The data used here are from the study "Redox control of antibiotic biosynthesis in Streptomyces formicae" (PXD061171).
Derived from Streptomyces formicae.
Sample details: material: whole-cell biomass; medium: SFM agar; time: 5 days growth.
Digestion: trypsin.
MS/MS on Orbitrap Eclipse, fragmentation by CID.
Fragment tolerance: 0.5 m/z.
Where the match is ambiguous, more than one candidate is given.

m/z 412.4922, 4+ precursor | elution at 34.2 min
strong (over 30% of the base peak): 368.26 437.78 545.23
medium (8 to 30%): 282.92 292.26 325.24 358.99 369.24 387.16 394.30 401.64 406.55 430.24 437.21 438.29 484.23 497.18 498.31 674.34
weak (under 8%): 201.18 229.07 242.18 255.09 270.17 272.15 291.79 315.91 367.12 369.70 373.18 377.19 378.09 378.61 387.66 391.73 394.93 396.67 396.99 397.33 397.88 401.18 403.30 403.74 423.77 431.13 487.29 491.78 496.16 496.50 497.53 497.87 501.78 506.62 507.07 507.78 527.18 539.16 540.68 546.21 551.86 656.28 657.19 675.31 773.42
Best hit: [TMTpro]-K[TMTpro]HVEDGTPR (prob. 99%)
Molecular formula: C59[13C]14H121N17[15N]4O21 | Calculated mass: 1645.9397 Da | Precursor error: -0.0 ppm | Intensity explained: 43% | Cleavages seen: 6 of 8 | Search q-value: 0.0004 | Taxon: Streptomyces formicae
Matched peaks: {"272.15": "y2", "368.26": "b4³⁺", "373.18": "y3", "387.16": "y7²⁺", "430.24": "y4", "431.13": "y4 iso1", "437.78": "b2²⁺", "545.23": "y5", "546.21": "y5 iso1", "674.34": "y6", "675.31": "y6 iso1", "773.42": "y7"}